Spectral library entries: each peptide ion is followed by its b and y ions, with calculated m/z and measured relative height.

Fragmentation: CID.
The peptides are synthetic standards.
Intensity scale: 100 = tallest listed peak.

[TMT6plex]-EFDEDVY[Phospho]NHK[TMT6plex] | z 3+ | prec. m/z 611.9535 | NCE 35
257.171 11 y2++
314.192 6 y3++
359.213 6 b1
376.276 38 y1
435.707 22 y4++
485.241 100 y5++
506.281 3 b2
513.335 20 y2
542.755 14 y6++
607.276 1 y7++
621.308 28 b3
627.378 11 y3
664.790 2 y8++
729.792 19 b9++
738.324 9 y9++
750.351 10 b4
865.378 65 b5
870.407 5 y4
964.446 21 b6
1207.476 5 b7
1321.519 4 b8

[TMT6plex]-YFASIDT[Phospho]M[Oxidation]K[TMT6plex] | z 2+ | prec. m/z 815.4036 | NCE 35
376.276 56 y1
393.234 24 b1
466.722 1 y5++
510.238 2 y6++
523.311 71 y2
540.302 29 b2
545.756 6 y7++
611.339 41 b3
619.290 3 y8++
698.371 25 b4
704.325 35 y3
819.352 1 y4
926.482 100 b6
932.436 6 y5
1019.468 16 y6
1090.505 13 y7
1107.496 7 b7
1237.574 13 y8
1254.531 10 b8

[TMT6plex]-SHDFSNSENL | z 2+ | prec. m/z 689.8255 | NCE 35
246.145 2 y2
454.261 2 b2
459.219 4 b6++
462.219 1 y4
502.735 6 b7++
531.728 2 y9++
567.257 16 b8++
569.288 7 b3
576.262 3 y5
624.278 100 b9++
663.294 4 y6
716.357 6 b4
803.389 4 b5
810.363 2 y7
917.431 7 b6
925.390 1 y8
1004.464 3 b7
1133.506 9 b8

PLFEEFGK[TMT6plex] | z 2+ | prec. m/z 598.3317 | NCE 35
211.144 11 b2
358.213 11 b3
376.276 22 y1
433.297 69 y2
487.255 21 b4
493.263 7 y6++
549.805 8 y7++
580.366 100 y3
616.298 28 b5
709.408 40 y4
763.366 28 b6
820.388 8 b7
838.451 31 y5
985.519 33 y6
1098.603 1 y7